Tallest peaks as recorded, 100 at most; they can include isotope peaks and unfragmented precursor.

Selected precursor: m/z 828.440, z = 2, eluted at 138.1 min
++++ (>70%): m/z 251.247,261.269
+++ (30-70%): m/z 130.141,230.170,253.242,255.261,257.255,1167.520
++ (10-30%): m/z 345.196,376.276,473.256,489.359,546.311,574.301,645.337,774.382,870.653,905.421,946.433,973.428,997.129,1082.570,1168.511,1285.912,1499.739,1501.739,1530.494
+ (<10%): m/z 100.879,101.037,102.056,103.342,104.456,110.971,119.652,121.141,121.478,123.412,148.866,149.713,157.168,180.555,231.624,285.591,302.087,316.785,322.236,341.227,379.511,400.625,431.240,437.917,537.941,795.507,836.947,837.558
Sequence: [TMT6plex]-DQTAEMFDIK[TMT6plex]
Match confidence: very high
Modified residues: a TMT 6/10/11-plex tag on the N-terminus and a TMT 6/10/11-plex tag on K10
Molecular formula: C67[13C]8H120N14[15N]2O23S
Monoisotopic mass: 1654.8642 Da
Explained intensity: 31%
Bonds covered: 8 of 9
From protein: Nucleoside-diphosphate kinase (MGAL_10B068071, A0A8B6C6M3)
Neutral mass: 1654.865 Da
Residues whose order the peaks leave open: F7-D8
Fragment matches:
- y1, 376.276
- y2, 489.359
- y7, 1082.570
- b1, 345.196
- b2, 473.256
- b3, 574.301
- b4, 645.337
- b5, 774.382
- b6, 905.421
- b8, 1167.520
- a3, 546.311
- imm. E, 102.056
- tag ion, 230.170
- reporter, 130.141

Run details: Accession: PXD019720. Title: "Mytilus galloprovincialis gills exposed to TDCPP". Material from Mytilus galloprovincialis was analysed. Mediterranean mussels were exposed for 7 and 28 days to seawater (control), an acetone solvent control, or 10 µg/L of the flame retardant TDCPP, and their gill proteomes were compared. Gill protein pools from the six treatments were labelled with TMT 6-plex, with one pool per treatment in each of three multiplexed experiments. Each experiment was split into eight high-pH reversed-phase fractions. Recorded for this sample: run type: fraction series; material: gills; mixed conditions: control, solvent control (acetone) and TDCPP 10 µg/L at 7 and 28 days; extract: high pH reversed-phase peptide fraction; fraction: fraction 3. Protein cleavage by trypsin. Instrument of acquisition: LTQ Orbitrap Elite.